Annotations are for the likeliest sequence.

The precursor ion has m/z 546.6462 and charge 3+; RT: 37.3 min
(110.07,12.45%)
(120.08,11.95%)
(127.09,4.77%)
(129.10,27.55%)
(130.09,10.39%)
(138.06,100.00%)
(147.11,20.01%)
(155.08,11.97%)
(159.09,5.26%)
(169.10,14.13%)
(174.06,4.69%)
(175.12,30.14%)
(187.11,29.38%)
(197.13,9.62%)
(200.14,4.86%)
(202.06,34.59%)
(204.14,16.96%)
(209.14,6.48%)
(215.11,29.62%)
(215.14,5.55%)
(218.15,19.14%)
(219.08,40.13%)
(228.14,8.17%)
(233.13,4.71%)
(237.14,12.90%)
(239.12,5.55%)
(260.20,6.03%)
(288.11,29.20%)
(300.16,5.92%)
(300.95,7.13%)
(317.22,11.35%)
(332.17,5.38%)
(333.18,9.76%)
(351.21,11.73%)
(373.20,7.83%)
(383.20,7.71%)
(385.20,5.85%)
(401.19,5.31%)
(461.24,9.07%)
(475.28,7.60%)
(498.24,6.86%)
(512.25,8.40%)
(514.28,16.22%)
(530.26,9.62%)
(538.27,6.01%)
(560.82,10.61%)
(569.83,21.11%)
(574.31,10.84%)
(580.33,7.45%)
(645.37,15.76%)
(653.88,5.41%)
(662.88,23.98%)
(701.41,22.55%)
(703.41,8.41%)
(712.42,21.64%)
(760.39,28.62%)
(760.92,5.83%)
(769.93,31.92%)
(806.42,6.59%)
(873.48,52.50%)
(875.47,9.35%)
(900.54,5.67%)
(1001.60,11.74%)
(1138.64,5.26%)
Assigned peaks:
- 110.07: H immonium
- 129.10: y1-18
- 130.09: y1-17
- 147.11: y1
- 187.11: a2
- 204.14: y2
- 215.11: b2
- 317.22: y3
- 351.21: y7(2+)
- 383.20: b4-18
- 385.20: int PGMV
- 560.82: y11-18(2+)
- 569.83: y11(2+)
- 653.88: y13-18(2+)
- 662.88: y13(2+)
- 701.41: y7
- 703.41: y14-18(2+)
- 712.42: y14(2+)
- 769.93: y15(2+)
- 900.54: y9
- 1001.60: y10
Assignment: VDVSVHTAKPGMVIGK
Reliability: 99%
Modified residues: none
Formula: C72H124N20O21S
Monoisotopic mass: 1636.8971 Da
Organism: Leuconostoc gelidum
Probable co-eluting peptide: AM[Oxidation]LDALQDAK (2+), giving y2 218.15, b2 219.08, b3 332.17, y3 333.18, y4 461.24, y6 645.37, y7 760.39, y8 873.48

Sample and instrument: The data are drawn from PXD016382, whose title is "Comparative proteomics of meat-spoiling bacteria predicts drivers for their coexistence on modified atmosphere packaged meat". Cleavage enzyme: trypsin. The spectra come from Q Exactive HF-X, and fragmentation was by HCD.